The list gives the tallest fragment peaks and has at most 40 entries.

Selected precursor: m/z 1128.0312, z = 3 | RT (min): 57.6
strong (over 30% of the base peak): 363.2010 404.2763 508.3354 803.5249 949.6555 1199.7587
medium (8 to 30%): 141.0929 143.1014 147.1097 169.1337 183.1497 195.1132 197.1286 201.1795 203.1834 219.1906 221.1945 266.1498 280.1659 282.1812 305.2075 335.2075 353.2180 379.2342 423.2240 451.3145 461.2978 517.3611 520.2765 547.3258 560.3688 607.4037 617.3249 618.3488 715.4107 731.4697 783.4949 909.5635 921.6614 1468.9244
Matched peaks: [(451.3145, "y1 +K(+304.21)"), (508.3354, "y2 +G"), (607.4037, "y3 +V"), (803.5249, "y5 +PV"), (1199.7587, "y9"), (404.2763, "b1 +(+304.21)-V"), (517.3611, "b2 +I"), (949.6555, "b3 +K(+304.21)"), (1468.9244, "b8"), (783.4949, "b9++ +P"), (921.6614, "a3"), (169.1337, "internal-PV-CO"), (195.1132, "internal-PP"), (197.1286, "internal-PV"), (266.1498, "internal-PPA"), (282.1812, "internal-API"), (353.2180, "internal-APIA"), (363.2010, "internal-PPPA"), (379.2342, "internal-PAPI"), (423.2240, "internal-PPVE"), (520.2765, "internal-PPPVE"), (617.3249, "internal-PPPVEP")]
Peptide: (+304.21)-VIK(+304.21)PPPVEPPPAPIAAPVTVPVVGK(+304.21)
Confidence: 90%
Modifications: an iTRAQ 8-plex tag on the N-terminus, an iTRAQ 8-plex tag on K3 and an iTRAQ 8-plex tag on K25
Formula: C140[13C]21H269N36[15N]3O38
Calculated monoisotopic mass: 3381.0931 Da
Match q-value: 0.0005

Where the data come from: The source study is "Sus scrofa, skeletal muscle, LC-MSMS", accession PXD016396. Sample from Sus scrofa domesticus. Sample conditions: run type: fraction series; strain: Duroc x Landrace x Large White crossbred; material: longissimus dorsi skeletal muscle; multiplexed diets: control (1.31% lysine), lysine deficiency (0.83% lysine), lysine rescue, pooled reference; fraction: 10. Cleavage enzyme: trypsin. Precursors were fragmented using HCD; instrument: Orbitrap Fusion.